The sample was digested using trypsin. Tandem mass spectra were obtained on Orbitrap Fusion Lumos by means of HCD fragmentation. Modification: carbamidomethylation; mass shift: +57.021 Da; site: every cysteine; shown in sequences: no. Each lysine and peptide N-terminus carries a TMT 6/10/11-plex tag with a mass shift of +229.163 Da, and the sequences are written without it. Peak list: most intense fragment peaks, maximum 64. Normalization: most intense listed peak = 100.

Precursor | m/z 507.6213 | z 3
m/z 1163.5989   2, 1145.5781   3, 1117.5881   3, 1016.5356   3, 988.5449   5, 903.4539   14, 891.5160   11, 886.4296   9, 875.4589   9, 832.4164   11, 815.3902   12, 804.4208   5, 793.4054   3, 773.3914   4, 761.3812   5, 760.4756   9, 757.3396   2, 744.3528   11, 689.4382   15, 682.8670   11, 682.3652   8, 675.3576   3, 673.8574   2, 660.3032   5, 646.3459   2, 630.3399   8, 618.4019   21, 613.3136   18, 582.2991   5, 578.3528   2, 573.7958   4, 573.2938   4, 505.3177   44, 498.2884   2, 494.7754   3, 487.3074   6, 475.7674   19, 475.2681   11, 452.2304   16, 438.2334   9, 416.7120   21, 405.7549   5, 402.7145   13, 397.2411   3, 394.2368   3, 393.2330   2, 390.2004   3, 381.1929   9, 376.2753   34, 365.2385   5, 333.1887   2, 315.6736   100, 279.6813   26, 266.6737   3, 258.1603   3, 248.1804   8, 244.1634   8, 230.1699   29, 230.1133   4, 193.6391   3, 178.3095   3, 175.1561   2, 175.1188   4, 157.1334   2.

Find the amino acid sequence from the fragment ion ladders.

Precursor: m/z 507.6213; charge: 3+; neutral mass: 1519.842 Da.

Starting from water plus a proton (19.018), the y series reads from the C-terminus:
y1 376.2753: +357.2575 = K(+229.16)
y2 505.3177: +129.0424 = E
y3 618.4019: +113.0842 = L/I
y4 689.4382: +71.0363 = A
y5 760.4756: +71.0374 = A
y6 891.5160: +131.0404 = M
Spacing between the final y ion and MH+: 629.33 = residues left unassigned

Starting from a proton (1.007), the b series reads from the N-terminus:
b? 630.3399: +629.3326 = residues left unassigned
b? 761.3812: +131.0413 = M
b? 832.4164: +71.0352 = A
b? 903.4539: +71.0375 = A
b? 1016.5356: +113.0817 = L/I
b? 1145.5781: +129.0425 = E
Interval from the last b ion to the full peptide (MH+ less H2O): 357.26 = K(+229.16)

Putting the steps together: {629.3326}MAALEK. This is not a full sequence. L stands for leucine or isoleucine, which have the same mass.

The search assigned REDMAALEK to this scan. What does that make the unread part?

[+229.1629]-RED weighs 629.334, for the gap of 629.3326.
The whole peptide comes to 1519.843 Da, against 1519.842 measured.

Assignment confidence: 0.99
Peak annotations: b(3)^2+ 315.6736; y(2) 505.3177; y(1) 376.2753; cleaved tag 230.1699; y(3) 618.4019; b(5)^2+ 416.7120; b(3)-NH3 613.3136; b(6)^2+ 452.2304; y(4) 689.4382; b(6) 903.4539; b(5)-NH3 815.3902; b(4)-NH3 744.3528; y(6) 891.5160; b(5) 832.4164; b(4)^2+ 381.1929; a(6) 875.4589; y(5) 760.4756; b(6)-NH3 886.4296; b(3) 630.3399; y(2)-H2O 487.3074; b(4) 761.3812; a(7) 988.5449; a(5) 804.4208; b(8)^2+ 13C 573.7958; b(8)^2+ 573.2938; b(1)^2+ 193.6391; b(2)^2+ 258.1603; b(7) 1016.5356; a(8) 1117.5881; b(8) 1145.5781; b(2)-NH3 498.2884